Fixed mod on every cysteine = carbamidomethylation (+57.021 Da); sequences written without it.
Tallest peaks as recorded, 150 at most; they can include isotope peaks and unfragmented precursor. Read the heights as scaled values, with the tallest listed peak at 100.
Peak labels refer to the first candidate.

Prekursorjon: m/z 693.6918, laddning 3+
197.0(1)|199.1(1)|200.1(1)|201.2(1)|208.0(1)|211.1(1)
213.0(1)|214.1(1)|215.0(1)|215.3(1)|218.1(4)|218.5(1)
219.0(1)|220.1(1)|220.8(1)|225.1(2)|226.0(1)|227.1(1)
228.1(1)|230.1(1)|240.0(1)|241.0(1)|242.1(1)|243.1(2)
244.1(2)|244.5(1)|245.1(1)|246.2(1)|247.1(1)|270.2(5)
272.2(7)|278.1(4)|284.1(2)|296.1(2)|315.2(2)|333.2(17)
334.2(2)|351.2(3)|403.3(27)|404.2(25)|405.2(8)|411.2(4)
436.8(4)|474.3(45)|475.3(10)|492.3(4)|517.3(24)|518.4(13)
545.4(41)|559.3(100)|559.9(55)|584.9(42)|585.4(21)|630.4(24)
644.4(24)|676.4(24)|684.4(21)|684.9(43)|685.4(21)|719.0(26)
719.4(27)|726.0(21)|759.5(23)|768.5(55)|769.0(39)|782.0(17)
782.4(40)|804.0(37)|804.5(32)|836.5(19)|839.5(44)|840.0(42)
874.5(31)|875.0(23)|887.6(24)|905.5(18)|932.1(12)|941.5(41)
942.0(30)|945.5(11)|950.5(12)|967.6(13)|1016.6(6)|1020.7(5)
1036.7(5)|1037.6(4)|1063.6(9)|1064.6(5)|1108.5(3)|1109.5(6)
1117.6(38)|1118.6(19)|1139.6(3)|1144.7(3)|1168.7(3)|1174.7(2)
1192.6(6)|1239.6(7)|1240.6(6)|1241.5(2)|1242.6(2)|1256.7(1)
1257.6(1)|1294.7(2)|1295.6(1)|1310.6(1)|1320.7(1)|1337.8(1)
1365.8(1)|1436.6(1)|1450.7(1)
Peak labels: y2 (218.1) | y3 (333.2) | y5 (517.3) | y6 (630.4) | y7 (759.5) | y8 (887.6) | y9 (1016.6) | b3 (272.2) | b9 (950.5) | b10 (1063.6) | b11 (1192.6) | b14 2+ (782.0) | y3-H2O (315.2) | b11-H2O (1174.7) | b10 13C (1064.6)
Sequence: GVDLEHDLALEQELLADAK, high, 90%
Modified residues: none
Chemical formula: C90H147N23O33
Calculated monoisotopic mass: 2078.0532 Da
Precursor mass error: +0.2 ppm
Backbone bonds with an ion: 9 of 18
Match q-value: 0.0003
Source protein: Anthranilate synthase component 1 (trpE, A0A1E7YIS7)
Taxon: Acidithiobacillus caldus
Observed mass: 2078.054 Da

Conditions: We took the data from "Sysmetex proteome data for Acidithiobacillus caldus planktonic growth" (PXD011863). The sample was taken from Acidithiobacillus caldus. The sample: material: planktonic cells. Protein digestion was performed with trypsin. Spectra were acquired on LTQ Orbitrap Elite. Fragment masses are of low resolution, good to about 0.5 m/z.